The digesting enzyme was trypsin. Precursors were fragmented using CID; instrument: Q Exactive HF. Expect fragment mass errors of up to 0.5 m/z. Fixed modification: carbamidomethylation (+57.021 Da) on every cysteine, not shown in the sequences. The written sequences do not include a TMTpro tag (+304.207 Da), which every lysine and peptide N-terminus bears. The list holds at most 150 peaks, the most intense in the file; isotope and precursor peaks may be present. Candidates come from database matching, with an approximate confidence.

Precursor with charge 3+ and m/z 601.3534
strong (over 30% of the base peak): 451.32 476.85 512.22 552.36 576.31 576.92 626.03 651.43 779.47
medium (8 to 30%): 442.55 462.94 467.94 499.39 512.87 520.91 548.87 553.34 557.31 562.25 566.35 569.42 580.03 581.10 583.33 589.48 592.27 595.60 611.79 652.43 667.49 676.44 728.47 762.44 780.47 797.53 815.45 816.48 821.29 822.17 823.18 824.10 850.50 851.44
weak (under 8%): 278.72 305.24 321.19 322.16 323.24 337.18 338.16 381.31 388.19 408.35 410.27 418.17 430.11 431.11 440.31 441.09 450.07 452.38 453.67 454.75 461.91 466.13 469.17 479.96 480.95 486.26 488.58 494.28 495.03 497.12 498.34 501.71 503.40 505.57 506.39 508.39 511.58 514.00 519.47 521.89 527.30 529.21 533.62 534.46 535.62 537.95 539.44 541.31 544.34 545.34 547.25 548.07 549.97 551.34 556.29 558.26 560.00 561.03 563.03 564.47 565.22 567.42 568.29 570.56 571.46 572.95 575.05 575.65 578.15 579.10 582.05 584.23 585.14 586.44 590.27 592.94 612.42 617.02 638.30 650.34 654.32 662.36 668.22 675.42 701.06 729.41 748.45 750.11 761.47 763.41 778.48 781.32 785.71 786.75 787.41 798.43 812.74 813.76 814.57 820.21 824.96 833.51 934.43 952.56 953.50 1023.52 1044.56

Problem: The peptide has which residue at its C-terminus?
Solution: Lysine (K)

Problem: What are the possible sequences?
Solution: YIFSHAQVTK (confidence 0.99)

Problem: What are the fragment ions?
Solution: y1 (451.32); y2 (552.36); y3 (651.43); y4 (779.47); y5 (850.50); y8++ (611.79); b3 (728.47); b4 (815.45); b5 (952.56); b5++ (476.85); b6 (1023.52); b6++ (512.22); b7++ (576.31); b8++ (626.03); b9++ (676.44); y4-NH3 (762.44); b4-H2O (797.53); b5-H2O++ (467.94); b9-H2O++ (667.49); parent-H2O+++ (595.60); y1 13C (452.38); y3 13C (652.43); b3 13C (729.41); y4-NH3 13C (763.41); y4 13C (780.47); b4-H2O 13C (798.43); b4 13C (816.48); y5 13C (851.44); b5 13C (953.50)

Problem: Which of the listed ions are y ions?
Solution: y1, y2, y3, y4, y5 and y8.